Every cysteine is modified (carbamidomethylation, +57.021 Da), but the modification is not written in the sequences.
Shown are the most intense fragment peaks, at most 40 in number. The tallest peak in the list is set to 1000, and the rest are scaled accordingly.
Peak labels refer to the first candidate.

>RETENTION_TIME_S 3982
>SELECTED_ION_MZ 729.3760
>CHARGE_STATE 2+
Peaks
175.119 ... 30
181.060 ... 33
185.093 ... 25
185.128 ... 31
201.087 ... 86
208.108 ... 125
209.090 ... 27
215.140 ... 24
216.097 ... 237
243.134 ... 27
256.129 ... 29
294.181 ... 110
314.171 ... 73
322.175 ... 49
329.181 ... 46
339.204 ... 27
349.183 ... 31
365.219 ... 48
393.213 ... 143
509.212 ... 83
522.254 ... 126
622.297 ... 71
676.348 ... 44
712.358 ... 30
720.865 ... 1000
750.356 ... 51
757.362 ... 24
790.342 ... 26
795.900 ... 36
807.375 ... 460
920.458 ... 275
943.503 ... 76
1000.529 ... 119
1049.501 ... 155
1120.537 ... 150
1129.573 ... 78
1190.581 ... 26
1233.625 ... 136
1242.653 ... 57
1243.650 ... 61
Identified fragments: y6 676.348 | y9 +PGL 943.503 | y10 +G 1000.529 | y11 +E 1129.573 | y12 +L 1242.653 | b2 +SQ 216.097 | b3 +L 329.181 | precursor-NH3^2+ 720.865 | internal AEI 314.171 | y12 13C 1243.650
Peptide call: SQLEGPGLSAEIEK (confidence 0.90)
Mods: none
Calculated monoisotopic mass: 1456.7409 Da
Error: -2.4 ppm
Share of listed intensity explained: 42%
Bonds covered: 5 of 13
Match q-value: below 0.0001
Order not fixed by the main ion series: S1-Q2, P6-L8, S9-K14
Probable co-eluting peptide: QPIAEIGQICSSR, 2+, precursor 729.87. Ions: y1 175.119 | b3 339.204 | y3 349.183 | y4 509.212 | y5 622.297 | y6 750.356 | y7 807.375 | y8 920.458 | y9 1049.501 | y10 1120.537 | y11 1233.625

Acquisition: The sample under study is from Cricetulus griseus. Experimental condition: strain: CHO-K1 (monoclonal antibody producing); material: cells; medium: SFM-II; treatment: 37 °C (no shift). Enzymatic digestion was performed using trypsin. Data were collected with HCD fragmentation on Orbitrap Eclipse.